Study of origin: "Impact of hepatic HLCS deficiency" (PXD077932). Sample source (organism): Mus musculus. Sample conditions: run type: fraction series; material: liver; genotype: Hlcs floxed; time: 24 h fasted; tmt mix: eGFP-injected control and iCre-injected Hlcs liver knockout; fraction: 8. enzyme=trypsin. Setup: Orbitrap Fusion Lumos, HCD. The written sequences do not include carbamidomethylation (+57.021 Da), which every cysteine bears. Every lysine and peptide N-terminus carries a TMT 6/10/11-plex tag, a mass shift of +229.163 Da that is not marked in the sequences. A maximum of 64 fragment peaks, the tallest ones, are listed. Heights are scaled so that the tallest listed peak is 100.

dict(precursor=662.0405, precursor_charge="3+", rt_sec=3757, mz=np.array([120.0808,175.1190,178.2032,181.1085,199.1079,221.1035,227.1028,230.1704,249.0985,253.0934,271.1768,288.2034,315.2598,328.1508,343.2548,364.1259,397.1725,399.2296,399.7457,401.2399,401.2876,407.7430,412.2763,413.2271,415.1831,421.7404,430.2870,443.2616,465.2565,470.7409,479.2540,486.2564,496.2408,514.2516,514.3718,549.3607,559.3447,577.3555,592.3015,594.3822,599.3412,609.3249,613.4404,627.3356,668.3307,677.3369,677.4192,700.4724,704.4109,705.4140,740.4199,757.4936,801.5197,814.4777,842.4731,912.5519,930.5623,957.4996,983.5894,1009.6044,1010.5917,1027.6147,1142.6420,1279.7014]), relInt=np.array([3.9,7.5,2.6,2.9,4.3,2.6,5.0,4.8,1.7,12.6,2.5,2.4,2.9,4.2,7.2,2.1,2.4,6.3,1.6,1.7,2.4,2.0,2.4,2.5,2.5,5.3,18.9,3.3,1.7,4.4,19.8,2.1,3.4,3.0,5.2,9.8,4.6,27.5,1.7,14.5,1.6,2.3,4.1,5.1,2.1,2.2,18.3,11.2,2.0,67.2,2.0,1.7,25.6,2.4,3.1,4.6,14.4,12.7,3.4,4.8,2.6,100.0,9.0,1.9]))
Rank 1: LSFQHDPETSVLILR
Assignment confidence: very high
Next best: none in contention
PTMs: only the fixed ones | Calculated mass: 1983.0992 Da | Precursor mass error: +0.2 ppm | Share of listed intensity explained: 88% | Backbone bonds with an ion: 14 of 14 | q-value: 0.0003 | Precursor neutral mass: 1983.100 Da | Residues whose order the peaks leave open: none
Matched peaks: 120.0808 = immonium F, 175.1190 = y1, 199.1079 = internal-PE-28, 227.1028 = internal-PE, 230.1704 = intact tag, 253.0934 = internal-HD, 271.1768 = y2-17, 288.2034 = y2, 315.2598 = a1, 328.1508 = internal-PET, 343.2548 = b1, 401.2399 = internal-TSVL, 401.2876 = y3, 412.2763 = b2-18, 413.2271 = b5-17(2+), 415.1831 = internal-PETS, 421.7404 = b5(2+), 430.2870 = b2, 470.7409 = b6-17(2+), 479.2540 = b6(2+), 514.2516 = internal-PETSV, 514.3718 = y4, 549.3607 = a3, 559.3447 = b3-18, 577.3555 = b3, 592.3015 = b8(2+), 613.4404 = y5, 627.3356 = internal-PETSVL, 677.3369 = b10-18(2+), 677.4192 = a4, 700.4724 = y6, 705.4140 = b4, 801.5197 = y7, 814.4777 = a5, 842.4731 = b5, 912.5519 = y8-18, 930.5623 = y8, 957.4996 = b6, 1009.6044 = y9-18, 1010.5917 = y9-17, 1027.6147 = y9, 1142.6420 = y10, 1279.7014 = y11